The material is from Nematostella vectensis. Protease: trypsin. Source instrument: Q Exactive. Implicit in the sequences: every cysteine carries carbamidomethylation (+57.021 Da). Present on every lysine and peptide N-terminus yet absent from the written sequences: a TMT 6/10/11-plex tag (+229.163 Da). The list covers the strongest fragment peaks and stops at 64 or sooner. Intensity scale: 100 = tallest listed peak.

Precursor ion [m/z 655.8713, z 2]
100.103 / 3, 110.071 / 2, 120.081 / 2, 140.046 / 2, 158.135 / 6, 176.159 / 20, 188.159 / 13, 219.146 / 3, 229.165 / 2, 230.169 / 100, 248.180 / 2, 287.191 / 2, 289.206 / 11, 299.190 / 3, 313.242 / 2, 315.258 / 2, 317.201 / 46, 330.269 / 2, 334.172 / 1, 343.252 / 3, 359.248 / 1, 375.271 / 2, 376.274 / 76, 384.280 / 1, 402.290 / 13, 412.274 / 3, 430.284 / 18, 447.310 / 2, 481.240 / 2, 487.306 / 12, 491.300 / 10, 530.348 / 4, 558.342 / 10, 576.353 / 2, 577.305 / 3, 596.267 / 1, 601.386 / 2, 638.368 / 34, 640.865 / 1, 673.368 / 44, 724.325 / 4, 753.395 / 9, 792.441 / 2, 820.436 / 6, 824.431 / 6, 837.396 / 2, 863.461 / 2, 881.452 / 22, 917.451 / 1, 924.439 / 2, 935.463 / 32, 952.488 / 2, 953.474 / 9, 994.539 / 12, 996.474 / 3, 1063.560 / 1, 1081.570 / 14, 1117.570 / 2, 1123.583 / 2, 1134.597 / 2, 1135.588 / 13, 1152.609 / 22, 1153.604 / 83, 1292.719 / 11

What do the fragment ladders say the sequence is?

The neutral mass calculated from the precursor m/z 655.8713 and charge 2+ is 1309.728 Da.

y series, C-terminal end first, starting from the mass of water plus a proton (19.018):
y1 376.274: +357.256 = K(+229.16)
y2 491.300: +115.026 = D
y3 638.368: +147.068 = F
y4 753.395: +115.027 = D
y5 824.431: +71.036 = A
y6 881.452: +57.021 = G
y7 994.539: +113.087 = L/I
Between the last y ion and the whole peptide (MH+): 316.20 = S with the terminal +229.16

b series (read from the N-terminus; start 1.007, a proton):
b1 317.201: +316.194 = S with the terminal +229.16
b2 430.284: +113.083 = L/I
b3 487.306: +57.022 = G
b4 558.342: +71.036 = A
b5 673.368: +115.026 = D
b6 820.436: +147.068 = F
b7 935.463: +115.027 = D
The gap from the last b ion to the whole peptide (MH+, less water) is 357.26, which corresponds to K(+229.16)

This spectrum was matched to SIGADFDK, which has a computed mass of 1309.728 Da. The ladders do not distinguish L from I.

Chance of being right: 0.99
Ions assigned: cleaved tag at 230.169; y1+ at 376.274; b1+ at 317.201; b5+ at 673.368; y3+ at 638.368; b7+ at 935.463; y6+ at 881.452; b2+ at 430.284; a2+ at 402.290; b3+ at 487.306; y7+ at 994.539; a1+ at 289.206; y2+ at 491.300; b4+ at 558.342; y4+ at 753.395; y5+ at 824.431; b6+ at 820.436; a4+ at 530.348; b2-H2O+ at 412.274; a6+ at 792.441; imm. F at 120.081; y1-NH3+ at 359.248; b7-H2O+ at 917.451